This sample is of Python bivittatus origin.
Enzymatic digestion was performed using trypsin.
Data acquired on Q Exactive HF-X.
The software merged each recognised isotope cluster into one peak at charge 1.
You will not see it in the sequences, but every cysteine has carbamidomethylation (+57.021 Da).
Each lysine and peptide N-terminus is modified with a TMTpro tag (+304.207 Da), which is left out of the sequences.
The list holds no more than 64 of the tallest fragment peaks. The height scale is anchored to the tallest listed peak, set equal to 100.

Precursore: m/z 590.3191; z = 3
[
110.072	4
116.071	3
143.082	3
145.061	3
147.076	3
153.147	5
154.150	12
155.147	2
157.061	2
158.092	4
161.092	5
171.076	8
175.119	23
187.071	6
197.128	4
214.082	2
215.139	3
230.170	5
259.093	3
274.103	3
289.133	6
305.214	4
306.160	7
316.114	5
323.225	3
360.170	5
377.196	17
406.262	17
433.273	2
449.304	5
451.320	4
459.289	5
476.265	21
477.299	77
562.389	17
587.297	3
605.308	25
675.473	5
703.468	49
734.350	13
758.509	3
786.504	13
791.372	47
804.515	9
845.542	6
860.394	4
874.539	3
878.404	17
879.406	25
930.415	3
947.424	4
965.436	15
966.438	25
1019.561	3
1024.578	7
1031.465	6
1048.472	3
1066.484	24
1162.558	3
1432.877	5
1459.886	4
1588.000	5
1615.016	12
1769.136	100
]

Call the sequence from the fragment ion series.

Precursor: m/z 590.3191; charge: 3+; neutral mass: 1767.935 Da.

y series, C-terminal end first, starting from the mass of water plus a proton (19.018):
y1 175.119: +156.101 = R
y2 306.160: +131.041 = M
y3 377.196: +71.036 = A
y4 476.265: +99.069 = V
y5 605.308: +129.043 = E
y6 734.350: +129.042 = E
y7 791.372: +57.022 = G
y8 878.404: +87.032 = S
y9 965.436: +87.032 = S
y10 1066.484: +101.048 = T
Beyond the last y ion, up to the whole peptide (MH+): 702.46 = an unresolved gap

b series, N-terminal residue first, counted from a proton (1.007):
b1 406.262: +405.255 = T with the terminal +304.21
b2 477.299: +71.037 = A
b4 703.468: +226.169 = maybe L/I + L/I
b5 804.515: +101.047 = T

Reading, N- to C-terminus: TA{226.169}TSSGEEVAMR (unresolved stretches are given as masses).

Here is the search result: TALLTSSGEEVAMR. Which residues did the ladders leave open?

226.169: LL, 226.168 by calculation
Total: 1767.936 Da calculated, 1767.935 Da from the precursor.

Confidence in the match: 99%
Interpreted peaks: 145.061 [SG internal], 158.092 [y1-NH3], 175.119 [y1], 187.071 [GE internal], 197.128 [LT-H2O internal], 215.139 [LT internal], 259.093 [EE internal], 274.103 [SGE internal], 289.133 [y2-NH3], 305.214 [intact tag], 306.160 [y2], 316.114 [GEE internal], 360.170 [y3-NH3], 377.196 [y3], 406.262 [b1], 449.304 [a2], 459.289 [b2-H2O], 476.265 [y4], 477.299 [b2], 562.389 [a3], 587.297 [y5-H2O], 605.308 [y5], 675.473 [a4], 703.468 [b4], 734.350 [y6], 786.504 [b5-H2O], 791.372 [y7], 804.515 [b5], 860.394 [y8-H2O], 878.404 [y8], 947.424 [y9-H2O], 965.436 [y9], 1048.472 [y10-H2O], 1066.484 [y10]